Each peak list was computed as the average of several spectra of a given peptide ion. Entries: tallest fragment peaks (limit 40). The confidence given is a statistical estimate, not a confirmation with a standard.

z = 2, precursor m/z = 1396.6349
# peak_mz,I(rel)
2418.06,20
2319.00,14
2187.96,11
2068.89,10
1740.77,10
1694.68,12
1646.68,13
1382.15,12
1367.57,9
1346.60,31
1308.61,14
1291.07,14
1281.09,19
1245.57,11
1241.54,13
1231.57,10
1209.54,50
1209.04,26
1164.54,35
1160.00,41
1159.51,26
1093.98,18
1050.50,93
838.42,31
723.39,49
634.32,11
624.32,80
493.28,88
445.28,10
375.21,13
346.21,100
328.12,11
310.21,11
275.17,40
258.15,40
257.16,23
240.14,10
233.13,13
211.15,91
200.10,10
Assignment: VGCMLAMVPLYPYSCNPDDVMFAQK
Certainty: 90%
Bond coverage: 8 of 24
Stretches of unproven order: V1-C15, P17-D18, Q24-K25
Fragment ions: {"346.21": "y3", "1050.50": "y9", "211.15": "int. PL", "493.28": "y4", "624.32": "y5", "723.39": "y6", "258.15": "y2-17", "275.17": "y2", "1164.54": "y10", "838.42": "y7", "257.16": "y2-18", "634.32": "int. PLYPY", "310.21": "int. VPL", "328.12": "int. PDD", "200.10": "int. AQ"}

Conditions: The sample was prepared from Escherichia coli. The method of fragmentation was HCD.